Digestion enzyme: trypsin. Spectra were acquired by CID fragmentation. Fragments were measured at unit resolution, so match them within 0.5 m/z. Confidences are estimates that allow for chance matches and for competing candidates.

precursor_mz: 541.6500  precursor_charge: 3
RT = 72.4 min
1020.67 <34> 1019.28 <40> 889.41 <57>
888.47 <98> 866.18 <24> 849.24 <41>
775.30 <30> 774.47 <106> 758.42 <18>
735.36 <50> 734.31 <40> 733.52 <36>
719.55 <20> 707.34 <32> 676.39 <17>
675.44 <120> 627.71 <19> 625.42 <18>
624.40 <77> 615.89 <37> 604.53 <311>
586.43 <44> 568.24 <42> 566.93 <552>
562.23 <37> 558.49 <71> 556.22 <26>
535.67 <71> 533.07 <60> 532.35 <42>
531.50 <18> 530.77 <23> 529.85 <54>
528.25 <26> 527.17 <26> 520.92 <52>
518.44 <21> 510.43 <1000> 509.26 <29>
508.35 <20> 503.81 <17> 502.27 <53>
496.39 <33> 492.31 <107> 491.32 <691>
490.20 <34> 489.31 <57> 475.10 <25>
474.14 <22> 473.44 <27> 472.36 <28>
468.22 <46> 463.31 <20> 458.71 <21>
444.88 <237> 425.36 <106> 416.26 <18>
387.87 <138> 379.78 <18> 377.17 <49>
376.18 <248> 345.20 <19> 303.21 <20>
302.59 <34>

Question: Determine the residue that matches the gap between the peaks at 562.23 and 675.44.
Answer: Taking the difference yields 113.21, in agreement with leucine or isoleucine (L/I), residue mass 113.08.

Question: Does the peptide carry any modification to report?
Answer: Yep: a TMT 6/10/11-plex tag on the N-terminus and a TMT 6/10/11-plex tag on K10.

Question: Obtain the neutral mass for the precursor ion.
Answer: Computed: 1621.928 Da. Method: (m/z − 1.00728) × 3.

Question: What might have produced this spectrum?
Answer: [TMT6plex]-FGQIVNMLDK[TMT6plex]
Posterior probability: 0.99

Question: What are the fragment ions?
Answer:
| m/z | ion |
|---|---|
| 376.18 | y1 |
| 387.87 | b5^2 |
| 425.36 | y5^2 |
| 444.88 | b6^2 |
| 491.32 | y2 |
| 492.31 | y2 isotope |
| 510.43 | b7^2 |
| 562.23 | b3 |
| 566.93 | b8^2 |
| 604.53 | y3 |
| 675.44 | b4 |
| 676.39 | b4 isotope |
| 735.36 | y4 |
| 774.47 | b5 |
| 775.30 | b5 isotope |
| 888.47 | b6 |
| 889.41 | b6 isotope |

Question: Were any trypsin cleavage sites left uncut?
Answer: There are none.